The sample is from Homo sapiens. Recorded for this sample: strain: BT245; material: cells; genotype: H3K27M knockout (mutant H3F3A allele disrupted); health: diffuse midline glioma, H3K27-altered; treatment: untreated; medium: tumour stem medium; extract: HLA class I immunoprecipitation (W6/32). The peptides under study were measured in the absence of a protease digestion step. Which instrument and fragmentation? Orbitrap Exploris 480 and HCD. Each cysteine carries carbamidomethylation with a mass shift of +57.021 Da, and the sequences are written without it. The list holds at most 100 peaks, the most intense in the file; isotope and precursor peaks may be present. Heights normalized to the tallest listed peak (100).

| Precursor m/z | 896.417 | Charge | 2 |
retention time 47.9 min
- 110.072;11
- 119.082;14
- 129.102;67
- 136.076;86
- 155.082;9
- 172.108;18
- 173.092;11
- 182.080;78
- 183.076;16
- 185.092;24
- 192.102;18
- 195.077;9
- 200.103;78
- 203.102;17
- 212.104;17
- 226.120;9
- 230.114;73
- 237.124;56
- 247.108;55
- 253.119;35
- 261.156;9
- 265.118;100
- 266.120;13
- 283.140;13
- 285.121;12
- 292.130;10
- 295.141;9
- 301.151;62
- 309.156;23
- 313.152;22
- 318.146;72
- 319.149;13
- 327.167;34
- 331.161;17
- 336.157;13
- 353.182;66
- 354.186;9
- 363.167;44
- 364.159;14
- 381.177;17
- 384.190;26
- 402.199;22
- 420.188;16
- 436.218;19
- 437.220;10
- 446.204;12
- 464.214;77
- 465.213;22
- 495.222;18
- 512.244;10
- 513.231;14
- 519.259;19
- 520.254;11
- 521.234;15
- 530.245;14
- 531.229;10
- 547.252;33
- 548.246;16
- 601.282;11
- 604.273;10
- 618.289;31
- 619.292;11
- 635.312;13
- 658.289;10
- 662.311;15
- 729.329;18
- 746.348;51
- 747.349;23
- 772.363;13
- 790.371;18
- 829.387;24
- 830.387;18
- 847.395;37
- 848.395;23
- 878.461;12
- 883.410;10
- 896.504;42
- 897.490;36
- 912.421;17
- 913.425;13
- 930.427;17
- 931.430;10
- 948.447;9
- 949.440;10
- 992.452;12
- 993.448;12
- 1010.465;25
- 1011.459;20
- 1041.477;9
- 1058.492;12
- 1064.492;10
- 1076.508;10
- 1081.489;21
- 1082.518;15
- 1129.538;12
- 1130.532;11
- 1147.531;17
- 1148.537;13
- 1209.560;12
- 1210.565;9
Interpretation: YTAQPTQGYAQTTQAY
Reliability: firm
Could also be: n/a
Calculated mass: 1790.8111 Da
Intensity explained: 54%
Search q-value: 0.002
Protein's organism: Homo sapiens
Neutral mass: 1790.819 Da
Annotated peaks: 136.076 Y immonium; 182.080 y1; 237.124 a2; 247.108 b2-18; 253.119 y2; 265.118 b2; 266.120 b2 isotope; 283.140 internal-TAQ-18; 292.130 internal-GYA; 301.151 internal-TAQ; 309.156 internal-QPT-18; 313.152 internal-QTT-18; 318.146 b3-18; 319.149 b3-18 isotope; 327.167 internal-QPT; 331.161 internal-QTT; 336.157 b3; 363.167 y3-18; 381.177 y3; 384.190 internal-PTQG; 402.199 internal-AQTT; 420.188 internal-QGYA; 436.218 a4; 437.220 a4 isotope; 446.204 b4-18; 464.214 b4; 465.213 b4 isotope; 547.252 internal-PTQGY; 618.289 internal-PTQGYA; 619.292 internal-PTQGYA isotope; 662.311 b6; 772.363 b7-18; 790.371 b7; 829.387 b8-18; 830.387 b8-18 isotope; 847.395 b8; 848.395 b8 isotope; 992.452 b9-18; 993.448 b9-17; 1010.465 b9; 1081.489 b10; 1209.560 b11; 1210.565 b11 isotope